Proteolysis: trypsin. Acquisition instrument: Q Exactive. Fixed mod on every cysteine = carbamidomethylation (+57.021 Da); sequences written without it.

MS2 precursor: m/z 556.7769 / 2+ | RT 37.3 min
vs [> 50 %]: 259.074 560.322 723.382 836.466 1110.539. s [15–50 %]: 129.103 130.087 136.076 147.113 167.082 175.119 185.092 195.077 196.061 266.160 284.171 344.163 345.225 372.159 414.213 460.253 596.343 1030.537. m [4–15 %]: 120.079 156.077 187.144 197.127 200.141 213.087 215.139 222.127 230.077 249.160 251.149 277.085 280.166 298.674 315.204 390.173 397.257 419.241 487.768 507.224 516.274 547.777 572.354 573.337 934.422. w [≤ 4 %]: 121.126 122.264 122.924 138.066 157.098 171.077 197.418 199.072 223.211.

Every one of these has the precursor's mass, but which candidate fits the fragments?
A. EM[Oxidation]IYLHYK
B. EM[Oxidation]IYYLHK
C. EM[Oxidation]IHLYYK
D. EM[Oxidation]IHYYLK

B. Matches among the b and y ions: 6 for A, 8 for B, 5 for C and 5 for D.

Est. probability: 99%
Identified fragments: y1 = 147.113; y2 = 284.171; y3 = 397.257; y4 = 560.322; y5 = 723.382; y6 = 836.466; b2 = 277.085; b3 = 390.173; y1-H2O = 129.103; y1-NH3 = 130.087; y2-H2O = 266.160; b2-CH4SO = 213.087; b2-H2O = 259.074; b3-H2O = 372.159; precursor-H2O^2 = 547.777; LH internal = 251.149; YLH internal = 414.213; immonium Y = 136.076